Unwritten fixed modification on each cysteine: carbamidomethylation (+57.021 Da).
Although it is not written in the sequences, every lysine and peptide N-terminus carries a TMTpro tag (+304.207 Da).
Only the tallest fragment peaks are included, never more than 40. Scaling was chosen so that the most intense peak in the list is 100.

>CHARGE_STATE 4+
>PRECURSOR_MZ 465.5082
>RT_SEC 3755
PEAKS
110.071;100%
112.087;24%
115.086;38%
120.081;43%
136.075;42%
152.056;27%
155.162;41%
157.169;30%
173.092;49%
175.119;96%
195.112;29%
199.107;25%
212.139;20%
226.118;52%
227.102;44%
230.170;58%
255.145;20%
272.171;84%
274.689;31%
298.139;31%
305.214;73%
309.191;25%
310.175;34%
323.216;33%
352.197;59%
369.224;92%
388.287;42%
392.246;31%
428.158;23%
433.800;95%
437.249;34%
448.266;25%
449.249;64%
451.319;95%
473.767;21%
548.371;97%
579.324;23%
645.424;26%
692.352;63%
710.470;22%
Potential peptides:
* SQGDPQPEAPPK, probability 0.90
PTMs: only the fixed ones
Chemical formula: C69[13C]14H133N17[15N]4O26
Calculated mass: 1858.0082 Da
Share of listed intensity explained: 26%
Bond coverage: 5 of 11
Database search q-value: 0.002
Protein: Xin actin-binding repeat-containing protein 1 (XIRP1, Q702N8)
Organism: Homo sapiens
Residues the ladder does not order: Q2-D4, P5-A9
Labelled peaks: 274.69 y2^2, 298.14 int. PEA, 305.21 whole tag, 323.22 y3^2, 392.25 b1, 451.32 y1, 548.37 y2, 645.42 y3, 692.35 b4

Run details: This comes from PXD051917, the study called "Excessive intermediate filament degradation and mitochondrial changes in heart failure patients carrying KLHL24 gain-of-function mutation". The sample is from Homo sapiens. The sample was digested using trypsin. Measured on Orbitrap Exploris 480 (HCD).